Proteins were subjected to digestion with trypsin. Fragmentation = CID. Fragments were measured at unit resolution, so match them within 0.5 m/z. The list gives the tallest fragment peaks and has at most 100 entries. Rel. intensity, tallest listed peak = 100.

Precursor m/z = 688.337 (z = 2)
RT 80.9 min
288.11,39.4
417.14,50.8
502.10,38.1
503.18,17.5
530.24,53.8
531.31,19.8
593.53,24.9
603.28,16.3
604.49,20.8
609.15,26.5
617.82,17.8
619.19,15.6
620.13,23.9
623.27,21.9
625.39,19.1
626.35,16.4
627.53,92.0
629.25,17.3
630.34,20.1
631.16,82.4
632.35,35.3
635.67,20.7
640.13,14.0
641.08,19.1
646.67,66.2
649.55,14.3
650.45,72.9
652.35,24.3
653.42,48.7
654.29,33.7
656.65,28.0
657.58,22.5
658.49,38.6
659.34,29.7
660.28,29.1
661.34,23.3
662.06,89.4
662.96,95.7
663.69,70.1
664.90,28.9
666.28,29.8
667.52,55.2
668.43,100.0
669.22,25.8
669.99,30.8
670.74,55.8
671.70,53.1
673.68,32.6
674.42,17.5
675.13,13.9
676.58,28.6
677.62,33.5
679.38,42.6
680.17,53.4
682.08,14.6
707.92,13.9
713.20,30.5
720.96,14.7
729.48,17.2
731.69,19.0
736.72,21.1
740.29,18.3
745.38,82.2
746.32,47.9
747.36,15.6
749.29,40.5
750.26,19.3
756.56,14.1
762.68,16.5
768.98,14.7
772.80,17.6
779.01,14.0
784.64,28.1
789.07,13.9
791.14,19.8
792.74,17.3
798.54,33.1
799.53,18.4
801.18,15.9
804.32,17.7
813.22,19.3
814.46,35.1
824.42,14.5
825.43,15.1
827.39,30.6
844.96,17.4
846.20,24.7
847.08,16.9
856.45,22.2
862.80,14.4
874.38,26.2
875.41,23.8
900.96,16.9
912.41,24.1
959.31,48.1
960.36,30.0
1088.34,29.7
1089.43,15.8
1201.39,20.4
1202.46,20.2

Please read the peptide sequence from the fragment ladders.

The 2+ precursor at m/z 688.337 corresponds to a neutral mass of 1374.659 Da.

Starting from water plus a proton (19.018), the y series reads from the C-terminus:
y2 288.11: +269.09 = a mass that would fit L/I + R
y3 417.14: +129.03 = E
y4 530.24: +113.10 = L/I
y5 658.49: +128.25 = K/Q
y6 745.38: +86.89 = S
y7 874.38: +129.00 = E
Going from the last y ion to the whole peptide (MH+): 501.29 = a gap, not read here

b series from the N-terminal end, starting value H+ (1.007):
b? 502.10: +501.09 = a gap, not read here
b? 631.16: +129.06 = E
b? 846.20: +215.04 = a mass that would fit K/Q + S, or N + T
b? 959.31: +113.11 = L/I
b? 1088.34: +129.03 = E
b? 1201.39: +113.05 = L/I
MH+ minus water minus the last b ion: 156.27 = R

Together the steps give (501.09 Da)ES(K/Q)LELR, with each open stretch written as its mass. Read L as L or I.

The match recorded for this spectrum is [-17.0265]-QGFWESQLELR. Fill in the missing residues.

Gap 501.09 -> [-17.0265]-QGFW (501.201)
The peptide's calculated mass is 1374.657 Da.

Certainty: 99%
Peak assignments:
288.11,y2
417.14,y3
502.10,b4
530.24,y4
531.31,y4+i
631.16,b5
632.35,b5+i
658.49,y5
679.38,parent-18^2
745.38,y6
746.32,y6+i
846.20,b7
847.08,b7+i
874.38,y7
959.31,b8
960.36,b8+i
1088.34,b9
1089.43,b9+i
1201.39,b10